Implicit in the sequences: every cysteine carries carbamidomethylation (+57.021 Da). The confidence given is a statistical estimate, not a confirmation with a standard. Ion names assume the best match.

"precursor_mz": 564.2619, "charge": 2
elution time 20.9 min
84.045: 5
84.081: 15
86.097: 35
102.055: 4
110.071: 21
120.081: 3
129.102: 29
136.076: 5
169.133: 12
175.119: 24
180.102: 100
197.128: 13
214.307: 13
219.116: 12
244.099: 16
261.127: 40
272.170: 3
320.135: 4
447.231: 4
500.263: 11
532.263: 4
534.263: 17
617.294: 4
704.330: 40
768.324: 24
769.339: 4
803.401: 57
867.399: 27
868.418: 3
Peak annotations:
175.119 y1
534.263 y5
768.324 y7
867.399 y8
261.127 b2
447.231 b4
704.330 y7-CH4SO
803.401 y8-CH4SO
197.128 b2-CH4SO
617.294 b6-CH4SO
532.263 precursor-CH4SO++
86.097 imm L/I
Suggested sequence: LM[+15.9949]VSM[+15.9949]STGNR [almost certain, 99%]
Formula: C43H78N14O17S2
Theoretical neutral mass: 1126.5111 Da
Cleavages seen: 5 of 9
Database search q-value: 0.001
Protein match: Annexin (DPMN_025094, A0A9D4LQG7)
Species: Dreissena polymorpha
Observed mass: 1126.509 Da
Order not fixed by the main ion series: L1-M2, S6-N9

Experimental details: The sample derives from Dreissena polymorpha. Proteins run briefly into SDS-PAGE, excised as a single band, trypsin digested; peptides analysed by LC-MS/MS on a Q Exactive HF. The protein sample was treated with trypsin for digestion.